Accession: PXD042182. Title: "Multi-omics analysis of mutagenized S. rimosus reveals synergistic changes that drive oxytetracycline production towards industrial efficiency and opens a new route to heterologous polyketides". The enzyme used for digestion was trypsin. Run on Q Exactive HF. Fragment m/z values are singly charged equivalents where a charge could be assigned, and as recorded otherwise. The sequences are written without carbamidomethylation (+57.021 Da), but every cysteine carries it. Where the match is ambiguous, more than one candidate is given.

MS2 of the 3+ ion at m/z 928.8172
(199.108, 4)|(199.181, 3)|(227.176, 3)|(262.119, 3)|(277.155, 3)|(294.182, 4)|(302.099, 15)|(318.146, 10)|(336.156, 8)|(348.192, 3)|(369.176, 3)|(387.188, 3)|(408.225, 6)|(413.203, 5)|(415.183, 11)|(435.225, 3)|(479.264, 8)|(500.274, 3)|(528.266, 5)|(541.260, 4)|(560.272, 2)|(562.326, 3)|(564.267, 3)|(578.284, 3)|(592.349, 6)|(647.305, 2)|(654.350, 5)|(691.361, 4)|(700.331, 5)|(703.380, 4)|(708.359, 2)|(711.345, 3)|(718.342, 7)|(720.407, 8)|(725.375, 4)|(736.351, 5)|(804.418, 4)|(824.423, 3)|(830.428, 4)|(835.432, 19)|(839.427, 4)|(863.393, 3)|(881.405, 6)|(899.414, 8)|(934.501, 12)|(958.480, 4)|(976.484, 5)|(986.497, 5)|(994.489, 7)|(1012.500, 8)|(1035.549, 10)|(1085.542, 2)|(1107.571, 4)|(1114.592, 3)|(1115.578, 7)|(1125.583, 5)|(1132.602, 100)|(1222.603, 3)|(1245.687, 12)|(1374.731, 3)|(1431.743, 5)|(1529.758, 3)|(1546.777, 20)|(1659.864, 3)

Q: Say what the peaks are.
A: {"int PT": 199.108, "int LL-CO": 199.181, "int LL": 227.176, "int NF": 262.119, "y2-NH3": 277.155, "y2": 294.182, "int N[Deamidated]GE": 302.099, "b3-H2O": 318.146, "b3": 336.156, "int TFV": 348.192, "y3": 408.225, "int PTVD": 413.203, "int IN[Deamidated]GE": 415.183, "b4": 435.225, "y4": 479.264, "int PTVDQ": 541.260, "b5": 564.267, "y5": 592.349, "b6-H2O": 647.305, "int PTVDQL": 654.350, "y6-NH3": 703.380, "a7": 708.359, "b7-H2O": 718.342, "y6": 720.407, "b7": 736.351, "y15++": 830.428, "y7": 835.432, "b8-H2O": 881.405, "b8": 899.414, "y8": 934.501, "b9-H2O": 994.489, "b9": 1012.500, "y9": 1035.549, "b10-H2O": 1107.571, "y10-H2O": 1114.592, "y10-NH3": 1115.578, "b10": 1125.583, "y10": 1132.602, "y11": 1245.687, "y12": 1374.731, "y13": 1431.743, "y14-NH3": 1529.758, "y14": 1546.777, "y15": 1659.864}

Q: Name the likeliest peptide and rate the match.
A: {"STFVETAYLLIN[Deamidated]GELPTVDQLANFK": "99%"}

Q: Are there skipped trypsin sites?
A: Missed sites: 0.

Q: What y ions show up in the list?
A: y2, y3, y4, y5, y6, y7, y8, y9, y10, y11, y12, y13, y14 and y15.

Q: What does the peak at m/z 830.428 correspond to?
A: The annotation at m/z 830.428 is y15++, which stands for the last 15 residues (INGELPTVDQLANFK), charge 2+.

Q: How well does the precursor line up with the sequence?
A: Expected m/z 928.8163; deviation +1.0 ppm.